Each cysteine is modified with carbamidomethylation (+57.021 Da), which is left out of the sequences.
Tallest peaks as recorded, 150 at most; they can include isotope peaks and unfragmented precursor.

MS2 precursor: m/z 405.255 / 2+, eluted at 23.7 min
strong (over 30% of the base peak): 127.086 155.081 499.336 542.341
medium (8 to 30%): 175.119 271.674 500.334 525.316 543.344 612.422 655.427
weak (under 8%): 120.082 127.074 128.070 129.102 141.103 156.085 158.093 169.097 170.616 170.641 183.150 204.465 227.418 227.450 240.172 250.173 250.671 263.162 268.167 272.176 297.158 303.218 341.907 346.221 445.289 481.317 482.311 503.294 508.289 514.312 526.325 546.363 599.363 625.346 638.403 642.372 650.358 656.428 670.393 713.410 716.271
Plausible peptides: {"GPLPVK(carb)R": "90%"}
Calculated mass: 808.4919 Da; Explained intensity: 69%; Backbone bonds with an ion: 5 of 6; Residues the ladder does not order: G1-P2
Fragment matches: 155.08 b2 | 542.34 y4 | 127.09 a2 | 525.32 y4-NH3 | 175.12 y1 | 543.34 y4 isotope | 271.67 y4 2+ | 655.43 y5 | 240.17 a3 | 268.17 b3 | 156.09 b2 isotope | 638.40 y5-NH3 | 445.29 y3 | 263.16 y4-NH3 2+ | 346.22 y2 | 272.18 y4 2+ isotope | 481.32 int. LPVK(carb) | 656.43 y5 isotope | 158.09 y1-NH3

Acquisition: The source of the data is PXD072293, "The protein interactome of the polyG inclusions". The sample originates from Homo sapiens. Conditions of this sample: strain: HEK293T; material: cells; genotype: nuclear polyG-EGFP overexpression; treatment: transfection with polyG-EGFP plasmid; time: 48 hours post transfection; extract: purified sarcosyl-insoluble inclusion fraction. Protein cleavage by trypsin. Precursors were fragmented using HCD; instrument: timsTOF Pro.